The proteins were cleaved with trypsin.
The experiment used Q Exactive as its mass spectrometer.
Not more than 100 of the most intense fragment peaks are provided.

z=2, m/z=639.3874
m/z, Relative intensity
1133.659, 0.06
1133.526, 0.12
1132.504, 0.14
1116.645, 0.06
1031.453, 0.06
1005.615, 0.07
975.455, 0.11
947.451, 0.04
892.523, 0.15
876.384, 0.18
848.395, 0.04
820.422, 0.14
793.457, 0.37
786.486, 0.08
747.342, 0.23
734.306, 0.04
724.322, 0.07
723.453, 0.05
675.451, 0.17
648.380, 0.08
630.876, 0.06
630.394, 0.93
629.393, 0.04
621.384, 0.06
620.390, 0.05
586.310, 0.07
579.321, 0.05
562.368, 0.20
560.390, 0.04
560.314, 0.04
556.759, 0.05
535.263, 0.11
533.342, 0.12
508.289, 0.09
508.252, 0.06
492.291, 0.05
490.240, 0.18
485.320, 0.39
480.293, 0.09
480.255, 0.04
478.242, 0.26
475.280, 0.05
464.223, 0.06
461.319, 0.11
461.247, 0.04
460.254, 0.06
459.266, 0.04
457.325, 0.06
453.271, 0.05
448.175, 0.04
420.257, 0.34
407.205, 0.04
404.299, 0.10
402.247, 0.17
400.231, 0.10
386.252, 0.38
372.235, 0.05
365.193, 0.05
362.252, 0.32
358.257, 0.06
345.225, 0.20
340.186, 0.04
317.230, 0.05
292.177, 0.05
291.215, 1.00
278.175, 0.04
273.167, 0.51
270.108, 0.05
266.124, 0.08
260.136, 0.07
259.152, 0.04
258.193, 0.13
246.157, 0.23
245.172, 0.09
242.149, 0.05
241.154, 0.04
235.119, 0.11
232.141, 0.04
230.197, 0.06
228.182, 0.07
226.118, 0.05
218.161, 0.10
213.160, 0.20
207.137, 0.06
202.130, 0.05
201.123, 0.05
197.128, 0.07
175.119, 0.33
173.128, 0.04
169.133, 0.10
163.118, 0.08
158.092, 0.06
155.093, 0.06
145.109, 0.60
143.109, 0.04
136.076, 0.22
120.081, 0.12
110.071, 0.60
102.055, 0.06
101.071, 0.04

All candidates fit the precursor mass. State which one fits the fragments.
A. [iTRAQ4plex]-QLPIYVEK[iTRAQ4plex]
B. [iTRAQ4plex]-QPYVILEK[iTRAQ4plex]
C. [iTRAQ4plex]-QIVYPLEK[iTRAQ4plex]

C. Totals of matched b and y ions: 6 for A, 5 for B and 11 for C.

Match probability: 0.99
Fragment matches: 291.215 = y1 | 630.394 = y4 | 145.109 = tag ion | 273.167 = b1 | 485.320 = b3 | 386.252 = b2 | 793.457 = y5 | 420.257 = y2 | 136.076 = immonium Y | 402.247 = y2-H2O | 892.523 = y6 | 533.342 = y3 | 245.172 = a1 | 648.380 = b4 | 1005.615 = y7 | 457.325 = a3 | 358.257 = a2 | 630.876 = prec-NH3++ | 102.055 = immonium E | 620.390 = a4 | 101.071 = immonium Q | 340.186 = internal-PLE